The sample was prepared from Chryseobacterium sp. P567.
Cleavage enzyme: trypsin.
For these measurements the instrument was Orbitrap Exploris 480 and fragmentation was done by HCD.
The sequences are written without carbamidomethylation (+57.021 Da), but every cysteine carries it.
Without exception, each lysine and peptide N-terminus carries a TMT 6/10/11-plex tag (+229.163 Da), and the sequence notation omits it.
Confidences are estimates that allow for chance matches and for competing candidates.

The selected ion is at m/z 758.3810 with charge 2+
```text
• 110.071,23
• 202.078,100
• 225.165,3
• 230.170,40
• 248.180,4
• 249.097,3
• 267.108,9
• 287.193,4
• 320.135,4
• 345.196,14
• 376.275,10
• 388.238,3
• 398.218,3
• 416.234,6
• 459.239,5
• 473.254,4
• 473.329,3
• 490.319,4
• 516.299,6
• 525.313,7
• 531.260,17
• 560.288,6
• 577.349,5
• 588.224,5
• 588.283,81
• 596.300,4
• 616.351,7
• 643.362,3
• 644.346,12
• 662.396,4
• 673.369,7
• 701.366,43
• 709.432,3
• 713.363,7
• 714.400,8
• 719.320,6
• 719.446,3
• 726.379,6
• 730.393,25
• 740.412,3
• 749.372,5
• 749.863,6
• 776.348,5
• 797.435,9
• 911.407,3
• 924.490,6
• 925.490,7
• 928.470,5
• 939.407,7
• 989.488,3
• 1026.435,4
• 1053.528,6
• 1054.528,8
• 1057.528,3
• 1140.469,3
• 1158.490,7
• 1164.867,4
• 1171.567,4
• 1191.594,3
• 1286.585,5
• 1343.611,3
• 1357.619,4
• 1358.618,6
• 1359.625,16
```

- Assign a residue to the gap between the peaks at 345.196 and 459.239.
  With a residue mass of 114.043, asparagine (N) matches the gap of 114.043.

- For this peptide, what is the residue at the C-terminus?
  That is lysine (K).

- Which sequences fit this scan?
  DNEMGYSNK (prob. 0.99)

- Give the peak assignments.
  588.28 b3; 230.17 cleaved tag; 345.20 b1; 376.28 y1; 797.44 y5; 939.41 b6; 719.32 b4; 749.86 prec-NH3(2+); 560.29 a3; 577.35 y3; 459.24 b2; 749.37 prec-H2O(2+); 776.35 b5; 928.47 y6; 1171.57 y8; 490.32 y2; 1026.44 b7; 911.41 a6; 1140.47 b8; 740.41 y4; 1057.53 y7

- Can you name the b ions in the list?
  b1, b2, b3, b4, b5, b6, b7 and b8.

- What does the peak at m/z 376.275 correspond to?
  Assignment for m/z 376.275: y1, i.e. the last residue (K), charge 1+.

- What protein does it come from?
  Glyceraldehyde-3-phosphate dehydrogenase (AOB46_06900, A0A0N0IX60, Chryseobacterium indologenes), residues 315 to 323 (not unique: other genes encoding it, 3).